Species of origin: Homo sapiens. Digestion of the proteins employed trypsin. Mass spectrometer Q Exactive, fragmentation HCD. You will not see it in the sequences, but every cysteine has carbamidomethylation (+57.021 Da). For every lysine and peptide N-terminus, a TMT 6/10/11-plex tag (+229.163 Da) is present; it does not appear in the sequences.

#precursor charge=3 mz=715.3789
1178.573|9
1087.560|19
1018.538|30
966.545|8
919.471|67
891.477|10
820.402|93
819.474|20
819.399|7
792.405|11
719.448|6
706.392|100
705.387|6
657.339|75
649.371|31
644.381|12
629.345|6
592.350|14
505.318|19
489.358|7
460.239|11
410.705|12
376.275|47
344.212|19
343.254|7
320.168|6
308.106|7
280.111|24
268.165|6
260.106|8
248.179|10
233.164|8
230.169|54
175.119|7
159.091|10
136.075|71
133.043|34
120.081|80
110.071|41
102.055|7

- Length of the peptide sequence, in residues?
  It has 15 residues.

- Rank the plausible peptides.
  NPSEYVVCFLGGSEK
Confidence in the match: fairly high, 90%

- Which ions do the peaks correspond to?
  102.055: immonium E; 120.081: immonium F; 133.043: immonium C(cam); 136.075: immonium Y; 230.169: whole tag; 260.106: int VC; 280.111: int CF-CO; 308.106: int CF; 344.212: b1; 376.275: y1; 505.318: y2; 592.350: y3; 629.345: a4; 649.371: y4; 657.339: b4; 706.392: y5; 792.405: a5; 819.474: y6; 820.402: b5; 891.477: a6; 919.471: b6; 966.545: y7; 1018.538: b7; 1178.573: b8

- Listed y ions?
  y1, y2, y3, y4, y5, y6 and y7.

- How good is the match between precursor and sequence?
  The calculated value is m/z 715.3748, and the resulting error is +5.7 ppm.